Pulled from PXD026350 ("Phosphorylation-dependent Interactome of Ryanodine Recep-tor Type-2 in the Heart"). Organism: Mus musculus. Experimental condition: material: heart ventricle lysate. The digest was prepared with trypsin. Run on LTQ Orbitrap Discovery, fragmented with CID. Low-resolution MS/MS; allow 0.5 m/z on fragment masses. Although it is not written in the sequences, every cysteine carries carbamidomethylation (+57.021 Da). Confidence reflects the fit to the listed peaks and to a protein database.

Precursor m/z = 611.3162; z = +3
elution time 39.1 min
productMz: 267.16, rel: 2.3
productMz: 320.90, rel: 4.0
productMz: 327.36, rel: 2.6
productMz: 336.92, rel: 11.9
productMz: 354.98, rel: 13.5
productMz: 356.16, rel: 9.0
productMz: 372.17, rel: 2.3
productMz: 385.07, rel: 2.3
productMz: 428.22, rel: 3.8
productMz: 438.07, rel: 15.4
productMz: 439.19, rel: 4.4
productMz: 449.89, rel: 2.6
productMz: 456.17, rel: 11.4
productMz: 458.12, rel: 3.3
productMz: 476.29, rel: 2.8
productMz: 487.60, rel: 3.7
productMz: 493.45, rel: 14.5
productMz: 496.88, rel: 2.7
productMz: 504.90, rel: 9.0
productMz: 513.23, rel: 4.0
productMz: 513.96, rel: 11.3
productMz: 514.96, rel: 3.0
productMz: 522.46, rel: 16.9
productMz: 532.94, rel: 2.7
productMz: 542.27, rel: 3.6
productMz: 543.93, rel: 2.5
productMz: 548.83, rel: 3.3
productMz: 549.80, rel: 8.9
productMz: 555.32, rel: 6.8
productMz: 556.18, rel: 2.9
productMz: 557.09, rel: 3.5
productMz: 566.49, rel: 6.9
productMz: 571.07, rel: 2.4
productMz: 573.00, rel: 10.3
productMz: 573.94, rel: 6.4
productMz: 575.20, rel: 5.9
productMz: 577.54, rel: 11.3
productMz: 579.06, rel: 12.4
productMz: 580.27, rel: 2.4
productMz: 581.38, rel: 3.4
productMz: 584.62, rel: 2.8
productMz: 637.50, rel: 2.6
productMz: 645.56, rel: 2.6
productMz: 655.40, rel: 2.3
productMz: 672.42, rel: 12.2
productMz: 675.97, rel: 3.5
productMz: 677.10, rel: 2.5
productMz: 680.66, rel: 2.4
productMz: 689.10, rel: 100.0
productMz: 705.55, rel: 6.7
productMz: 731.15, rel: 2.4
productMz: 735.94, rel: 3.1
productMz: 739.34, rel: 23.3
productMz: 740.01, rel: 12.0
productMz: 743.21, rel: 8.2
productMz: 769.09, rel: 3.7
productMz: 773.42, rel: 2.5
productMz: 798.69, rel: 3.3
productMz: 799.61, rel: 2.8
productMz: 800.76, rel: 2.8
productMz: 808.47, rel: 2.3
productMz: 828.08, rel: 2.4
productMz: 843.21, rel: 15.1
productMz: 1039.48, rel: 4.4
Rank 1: [Gln->pyro-Glu]-QGWTYGIQQDVKNRR
Assignment confidence: 99%
Lower-ranked matches: nothing close
Mods: cyclisation to pyroglutamate on the N-terminus; Molecular formula: C80H122N26O24; Error: +7.8 ppm; Backbone bonds with an ion: 5 of 14; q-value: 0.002; Protein match: Ryanodine receptor 2 (Ryr2, E9Q401); Position in protein: 1014-1028; Observed mass: 1830.927 Da; Order not fixed by the main ion series: Q1-W3, Y5-G6, Q8-D10, V11-R15
Fragment ions: 672.42: y5 | 522.46: y8^2+ | 579.06: y9^2+ | 689.10: y11^2+ | 739.34: y12^2+ | 493.45: y12^3+ | 354.98: b3 | 456.17: b4 | 438.07: b4-H2O | 336.92: y5^2+ or b3-H2O | 439.19: b4-H2O isotope